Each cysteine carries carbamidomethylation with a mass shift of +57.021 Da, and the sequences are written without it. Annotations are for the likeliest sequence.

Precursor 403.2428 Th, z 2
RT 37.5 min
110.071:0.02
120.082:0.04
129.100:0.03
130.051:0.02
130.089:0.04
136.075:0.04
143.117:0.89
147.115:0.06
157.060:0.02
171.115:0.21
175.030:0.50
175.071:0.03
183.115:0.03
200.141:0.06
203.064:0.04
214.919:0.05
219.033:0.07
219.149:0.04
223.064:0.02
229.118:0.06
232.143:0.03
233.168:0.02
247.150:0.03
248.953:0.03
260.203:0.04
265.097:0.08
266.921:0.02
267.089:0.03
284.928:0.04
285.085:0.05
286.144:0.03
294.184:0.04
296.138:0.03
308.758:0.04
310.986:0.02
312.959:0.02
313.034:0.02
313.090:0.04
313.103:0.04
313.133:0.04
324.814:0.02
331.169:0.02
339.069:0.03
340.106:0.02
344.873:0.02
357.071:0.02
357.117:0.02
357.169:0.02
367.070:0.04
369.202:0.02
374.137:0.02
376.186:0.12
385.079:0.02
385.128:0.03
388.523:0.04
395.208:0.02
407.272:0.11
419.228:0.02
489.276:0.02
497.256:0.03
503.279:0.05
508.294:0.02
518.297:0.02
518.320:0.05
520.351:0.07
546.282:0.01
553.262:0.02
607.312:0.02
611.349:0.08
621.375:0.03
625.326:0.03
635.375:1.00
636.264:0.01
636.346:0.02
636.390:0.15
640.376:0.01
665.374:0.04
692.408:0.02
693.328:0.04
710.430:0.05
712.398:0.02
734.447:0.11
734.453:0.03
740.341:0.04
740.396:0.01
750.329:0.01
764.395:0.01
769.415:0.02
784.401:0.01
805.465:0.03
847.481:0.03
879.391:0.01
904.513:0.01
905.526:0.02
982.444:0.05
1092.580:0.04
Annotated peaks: y1 +K = 147.115, y2 +I = 260.203, y3 +F = 407.272, y4 +I = 520.351, y5 +D = 635.375, y6 +V = 734.447, b2 +AV = 171.115, b3 +D = 286.144, b5 +IF = 546.282, y1-NH3 = 130.089, a2 = 143.117, internal-DIFI = 489.276, immonium F = 120.082
Hits:
  AVDIFIK 0.85
  AVEVFLK 0.10
Another sequence also explains some of the peaks.
Error: -4.3 ppm
Matched intensity: 45%
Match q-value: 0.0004
Measured neutral mass: 804.471 Da

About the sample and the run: For digestion, trypsin was used. Instrument = Orbitrap Fusion.